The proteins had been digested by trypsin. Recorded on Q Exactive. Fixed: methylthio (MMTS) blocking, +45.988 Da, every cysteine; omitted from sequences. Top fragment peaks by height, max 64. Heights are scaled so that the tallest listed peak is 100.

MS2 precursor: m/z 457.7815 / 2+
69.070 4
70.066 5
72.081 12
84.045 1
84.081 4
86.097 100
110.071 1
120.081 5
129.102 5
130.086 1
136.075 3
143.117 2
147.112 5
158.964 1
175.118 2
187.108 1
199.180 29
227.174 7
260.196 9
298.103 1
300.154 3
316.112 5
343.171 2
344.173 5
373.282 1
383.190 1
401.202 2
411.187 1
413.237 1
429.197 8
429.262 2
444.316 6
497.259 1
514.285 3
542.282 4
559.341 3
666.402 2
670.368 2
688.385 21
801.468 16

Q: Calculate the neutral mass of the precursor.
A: (m/z − 1.00728) × 2 = 913.548 Da.

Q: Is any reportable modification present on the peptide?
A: No reportable modification.

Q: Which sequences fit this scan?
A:
  ILEDALLK [99%]

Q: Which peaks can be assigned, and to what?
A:
mz,ion
84.045,imm(E-H2O)
84.081,imm(K-NH3)
86.097,imm(L/I)
129.102,y1-H2O
130.086,y1-NH3
147.112,y1
199.180,a2
227.174,b2
260.196,y2
298.103,internal EDA-H2O
300.154,internal DAL
316.112,internal EDA
373.282,y3
413.237,internal DALL
429.197,internal LEDA
444.316,y4
514.285,a5
542.282,b5
559.341,y5
670.368,y6-H2O
688.385,y6
801.468,y7

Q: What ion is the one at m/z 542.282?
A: The ion b5 accounts for m/z 542.282: the first 5 residues (ILEDA), charge 1+.

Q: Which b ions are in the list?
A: b2 and b5.